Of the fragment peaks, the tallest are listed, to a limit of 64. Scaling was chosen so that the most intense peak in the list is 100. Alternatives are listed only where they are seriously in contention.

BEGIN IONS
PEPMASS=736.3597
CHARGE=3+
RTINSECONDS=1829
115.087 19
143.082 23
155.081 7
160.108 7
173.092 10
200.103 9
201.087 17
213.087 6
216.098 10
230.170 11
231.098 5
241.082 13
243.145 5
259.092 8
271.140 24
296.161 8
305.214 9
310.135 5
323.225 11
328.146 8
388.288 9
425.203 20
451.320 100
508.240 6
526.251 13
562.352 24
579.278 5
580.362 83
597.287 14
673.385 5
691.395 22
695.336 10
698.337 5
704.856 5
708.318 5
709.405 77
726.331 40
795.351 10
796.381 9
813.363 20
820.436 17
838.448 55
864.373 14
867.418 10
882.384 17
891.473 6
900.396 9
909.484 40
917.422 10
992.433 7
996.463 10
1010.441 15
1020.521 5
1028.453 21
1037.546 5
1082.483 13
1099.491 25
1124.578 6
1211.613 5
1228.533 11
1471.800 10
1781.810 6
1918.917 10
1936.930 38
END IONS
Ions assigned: [(451.320, "y1+ +K[+304.2071]"), (580.362, "y2+ +E"), (709.405, "y3+ +E"), (838.448, "y4+ +E"), (909.484, "y5+ +A"), (1037.546, "y6+ +Q"), (1124.578, "y7+ +S"), (1211.613, "y8+ +S"), (1936.930, "y15+"), (143.082, "b2+ +AA"), (271.140, "b3+ +Q"), (695.336, "b7+"), (796.381, "b8+ +T"), (867.418, "b9+ +A"), (996.463, "b10+ +E"), (562.352, "y2-H2O+"), (691.395, "y3-H2O+"), (820.436, "y4-H2O+"), (891.473, "y5-H2O+"), (1020.521, "y6-NH3+"), (1918.917, "y15-H2O+"), (115.087, "a2+"), (243.145, "a3+"), (155.081, "internal TA-H2O"), (173.092, "internal TA"), (200.103, "internal AQ"), (201.087, "internal AE"), (213.087, "internal TE-H2O"), (216.098, "internal SQ"), (231.098, "internal TE"), (241.082, "internal EE-H2O"), (259.092, "internal EE"), (296.161, "internal PPT"), (425.203, "internal PPTE"), (526.251, "internal PPTET"), (597.287, "internal PPTETA"), (305.214, "cleaved tag")]
First choice: AAQPPTETAESSQAEEEK[+304.2071] - 99%
Elemental formula: C85[13C]7H148N22[15N]2O38
Error: +0.5 ppm
Share of listed intensity explained: 71%
Source protein: Neuromodulin (Gap43, P07936)
Species: Rattus norvegicus
Neutral mass: 2206.057 Da
Order not fixed by the main ion series: P4-E7

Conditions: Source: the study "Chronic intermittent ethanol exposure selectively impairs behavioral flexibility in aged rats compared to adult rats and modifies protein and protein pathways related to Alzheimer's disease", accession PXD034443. Sample organism: Rattus norvegicus. Protease for the digest: trypsin. Tandem mass spectra were obtained on Q Exactive HF.